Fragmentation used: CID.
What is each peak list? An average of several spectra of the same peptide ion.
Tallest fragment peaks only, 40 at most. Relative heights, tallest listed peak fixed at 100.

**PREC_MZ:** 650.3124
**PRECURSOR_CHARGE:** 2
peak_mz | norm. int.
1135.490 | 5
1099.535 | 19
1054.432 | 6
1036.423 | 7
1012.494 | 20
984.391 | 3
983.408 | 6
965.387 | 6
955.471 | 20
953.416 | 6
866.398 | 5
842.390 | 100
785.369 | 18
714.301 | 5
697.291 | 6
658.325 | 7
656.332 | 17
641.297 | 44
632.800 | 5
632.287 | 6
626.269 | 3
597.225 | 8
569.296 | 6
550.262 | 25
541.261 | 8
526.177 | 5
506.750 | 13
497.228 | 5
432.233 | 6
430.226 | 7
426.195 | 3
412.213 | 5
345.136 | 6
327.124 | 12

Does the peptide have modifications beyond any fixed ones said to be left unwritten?
No, nothing to report.

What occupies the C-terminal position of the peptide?
K (lysine).

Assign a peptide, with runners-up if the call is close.
EASGLGESHDAVK (0.99)

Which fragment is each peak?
{"y4": 432.233, "y5": 569.296, "y6": 656.332, "y7": 785.369, "y8": 842.390, "y9": 955.471, "y10": 1012.494, "y10(2+)": 506.750, "y11": 1099.535, "y11(2+)": 550.262, "b4": 345.136, "b11": 1054.432, "y11-H2O(2+)": 541.261, "b4-H2O": 327.124, "b6-H2O": 497.228, "b7-H2O": 626.269, "b10-H2O": 965.387, "b11-H2O": 1036.423, "b12-H2O": 1135.490, "parent-H2O(2+)": 641.297}

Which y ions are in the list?
y4, y5, y6, y7, y8, y9, y10 and y11.

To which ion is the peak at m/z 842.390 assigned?
m/z 842.390 = y8; the last 8 residues (GESHDAVK), charge 1+.